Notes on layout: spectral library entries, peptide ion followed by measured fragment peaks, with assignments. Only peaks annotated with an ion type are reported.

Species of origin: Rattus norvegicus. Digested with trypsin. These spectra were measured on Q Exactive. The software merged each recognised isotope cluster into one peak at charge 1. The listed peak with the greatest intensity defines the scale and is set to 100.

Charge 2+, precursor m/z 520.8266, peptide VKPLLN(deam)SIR
72.08; 7 (immonium V)
84.08; 23 (immonium K-NH3)
86.10; 8 (immonium L/I)
175.12; 7 (y1)
211.14; 13 (b2-NH3)
228.17; 4 (b2)
375.23; 17 (y3)
407.25; 13 (y7++)
471.28; 3 (y8++)
473.24; 2 (y4-NH3)
490.26; 6 (y4)
603.35; 28 (y5)
716.43; 18 (y6)
813.48; 100 (y7)
Match confidence: confident

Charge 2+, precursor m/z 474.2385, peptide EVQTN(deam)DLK
72.08; 100 (immonium V)
84.04; 40 (immonium E-H2O)
84.08; 30 (immonium K-NH3)
86.10; 45 (immonium L/I)
101.07; 34 (immonium Q)
102.06; 23 (a1)
129.10; 46 (y1-H2O)
130.09; 17 (y1-NH3)
147.11; 37 (y1)
201.12; 52 (a2)
211.11; 16 (b2-H2O)
242.19; 6 (y2-H2O)
260.20; 61 (y2)
332.11; 6 (int(TN(deam)D))
351.18; 6 (y6-H2O++)
375.22; 12 (y3)
490.25; 16 (y4)
591.29; 17 (y5)
702.33; 15 (y6-NH3)
Match confidence: confident

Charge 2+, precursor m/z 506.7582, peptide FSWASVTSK
72.08; 7 (immonium V)
84.08; 5 (immonium K-NH3)
120.08; 100 (immonium F)
129.10; 9 (y1-H2O)
147.11; 7 (y1)
159.09; 56 (immonium W)
207.11; 23 (a2)
216.13; 3 (y2-H2O)
234.14; 11 (y2)
235.11; 5 (b2)
327.14; 5 (int(SWA-H2O))
335.19; 14 (y3)
345.15; 5 (int(SWA))
381.19; 7 (y7-NH3++)
434.26; 3 (y4)
521.29; 11 (y5)
592.33; 19 (y6)
778.41; 8 (y7)
865.44; 4 (y8)
Match confidence: confident

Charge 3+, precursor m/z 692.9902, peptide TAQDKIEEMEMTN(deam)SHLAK
145.10; 59 (a2)
147.11; 30 (y1)
155.08; 20 (b2-H2O)
173.09; 28 (b2)
331.24; 13 (y3)
338.18; 11 (int(SHL))
555.32; 48 (y5)
771.40; 100 (y7)
786.39; 14 (b7)
902.44; 61 (y8)
915.44; 36 (b8)
1031.49; 17 (y9)
Match confidence: confident